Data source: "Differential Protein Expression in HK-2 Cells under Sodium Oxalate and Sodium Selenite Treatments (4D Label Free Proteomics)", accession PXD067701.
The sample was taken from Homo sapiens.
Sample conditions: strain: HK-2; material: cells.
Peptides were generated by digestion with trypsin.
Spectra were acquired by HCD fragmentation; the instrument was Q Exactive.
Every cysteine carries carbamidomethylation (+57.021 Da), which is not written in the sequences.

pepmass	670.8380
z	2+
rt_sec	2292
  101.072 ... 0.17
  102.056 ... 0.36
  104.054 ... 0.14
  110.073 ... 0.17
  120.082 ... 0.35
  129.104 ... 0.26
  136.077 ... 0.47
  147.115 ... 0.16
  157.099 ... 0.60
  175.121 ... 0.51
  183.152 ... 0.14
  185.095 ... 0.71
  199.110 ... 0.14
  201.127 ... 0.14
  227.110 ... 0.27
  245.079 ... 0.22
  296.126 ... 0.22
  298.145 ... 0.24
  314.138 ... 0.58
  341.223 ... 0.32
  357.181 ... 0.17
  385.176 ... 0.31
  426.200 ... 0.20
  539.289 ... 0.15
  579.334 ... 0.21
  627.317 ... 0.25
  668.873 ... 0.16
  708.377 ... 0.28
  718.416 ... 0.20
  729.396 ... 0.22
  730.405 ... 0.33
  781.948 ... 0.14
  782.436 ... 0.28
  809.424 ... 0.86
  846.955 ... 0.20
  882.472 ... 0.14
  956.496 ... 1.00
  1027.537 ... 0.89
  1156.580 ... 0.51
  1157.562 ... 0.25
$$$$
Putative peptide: SPEAFTEQLYR [0.99]
Modifications: none | Calculated monoisotopic mass: 1339.6408 Da | Intensity explained: 67% | Bond coverage: 8 of 10 | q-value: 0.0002 | Source protein: Alpha-1,3/1,6-mannosyltransferase ALG2 (ALG2, Q9H553) | Location: 399-409 | Protein's organism: Homo sapiens | Precursor neutral mass: 1339.661 Da | Specificity: one end was not made by the enzyme | Order not fixed by the main ion series: Q8-Y10
Fragment annotation: 956.50 = y7 | 1027.54 = y8 | 809.42 = y6 | 185.10 = b2 | 157.10 = a2 | 314.14 = b3 | 1156.58 = y9 | 175.12 = y1 | 136.08 = imm. Y | 102.06 = imm. E | 120.08 = imm. F | 385.18 = b4 | 708.38 = y5 | 627.32 = y10^2+ | 298.15 = int(PEA) | 296.13 = b3-H2O | 579.33 = y4 | 101.07 = imm. Q | 357.18 = a4